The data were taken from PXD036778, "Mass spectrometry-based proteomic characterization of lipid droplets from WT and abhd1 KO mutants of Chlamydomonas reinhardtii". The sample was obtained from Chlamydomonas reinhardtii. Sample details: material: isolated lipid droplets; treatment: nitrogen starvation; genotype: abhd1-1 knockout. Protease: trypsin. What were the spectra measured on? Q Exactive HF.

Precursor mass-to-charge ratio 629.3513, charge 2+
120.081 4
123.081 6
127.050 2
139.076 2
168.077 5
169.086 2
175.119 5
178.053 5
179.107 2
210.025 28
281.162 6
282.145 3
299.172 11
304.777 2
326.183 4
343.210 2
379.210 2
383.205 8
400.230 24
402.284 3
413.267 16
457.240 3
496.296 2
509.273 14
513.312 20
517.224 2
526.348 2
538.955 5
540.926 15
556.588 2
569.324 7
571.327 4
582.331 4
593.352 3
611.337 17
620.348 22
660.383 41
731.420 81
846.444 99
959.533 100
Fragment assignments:
175.12 y_1
343.21 y_3
400.23 y_4
513.31 y_5
660.38 y_6
731.42 y_7
846.44 y_8
959.53 y_9
299.17 b_3
326.18 y_3-NH3
383.21 y_4-NH3
168.08 b_2-H2O
281.16 b_3-H2O
282.15 b_3-NH3
509.27 b_5-H2O
620.35 parent-H2O^2
120.08 imm. F
Possible identities:
* QGLLDAFLGPAR | 0.99
Theoretical neutral mass: 1256.6877 Da; Intensity explained: 76%; Bond coverage: 8 of 11; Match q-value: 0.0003; Protein match: Uricase (CHLRE_12g504950v5, A0A2K3D311); Location: 206-217